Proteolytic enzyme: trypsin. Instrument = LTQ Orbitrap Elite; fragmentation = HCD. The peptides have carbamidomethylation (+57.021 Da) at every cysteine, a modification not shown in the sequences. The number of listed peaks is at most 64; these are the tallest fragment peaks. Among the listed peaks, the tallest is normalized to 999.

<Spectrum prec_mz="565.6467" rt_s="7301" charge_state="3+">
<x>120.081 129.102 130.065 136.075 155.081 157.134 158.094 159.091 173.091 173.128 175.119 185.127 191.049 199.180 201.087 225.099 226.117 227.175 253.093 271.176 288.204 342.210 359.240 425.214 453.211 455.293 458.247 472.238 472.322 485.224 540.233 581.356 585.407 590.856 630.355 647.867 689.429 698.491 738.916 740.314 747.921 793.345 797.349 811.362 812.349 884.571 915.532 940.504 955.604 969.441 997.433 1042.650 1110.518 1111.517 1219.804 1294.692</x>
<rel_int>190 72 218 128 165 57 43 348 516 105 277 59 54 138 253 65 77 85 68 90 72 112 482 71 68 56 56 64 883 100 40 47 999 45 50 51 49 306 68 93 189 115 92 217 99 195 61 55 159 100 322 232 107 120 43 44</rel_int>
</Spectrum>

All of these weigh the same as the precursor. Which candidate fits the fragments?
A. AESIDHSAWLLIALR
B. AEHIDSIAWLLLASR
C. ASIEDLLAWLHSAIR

Choice A (AESIDHSAWLLIALR). In terms of matched b and y ions, the counts are 16 for A, 5 for B and 4 for C.

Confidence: high
Peak assignments: int IA-CO 157.134; y1-NH3 158.094; Imm-W 159.091; a2 173.091; y1 175.119; int IA 185.127; int LL-CO 199.180; b2 201.087; int HS 225.099; int LL 227.175; int DH 253.093; y2-NH3 271.176; y2 288.204; y3-NH3 342.210; y3 359.240; int SIDH 453.211; y4-NH3 455.293; y4 472.322; y10-H2O++ 581.356; y5 585.407; y11++ 647.867; y6 698.491; y13-H2O++ 738.916; b7 740.314; y13++ 747.921; b8-H2O 793.345; b8 811.362; y7 884.571; y8 955.604; a9 969.441; b9 997.433; y9 1042.650; b10 1110.518; b10 M+1 1111.517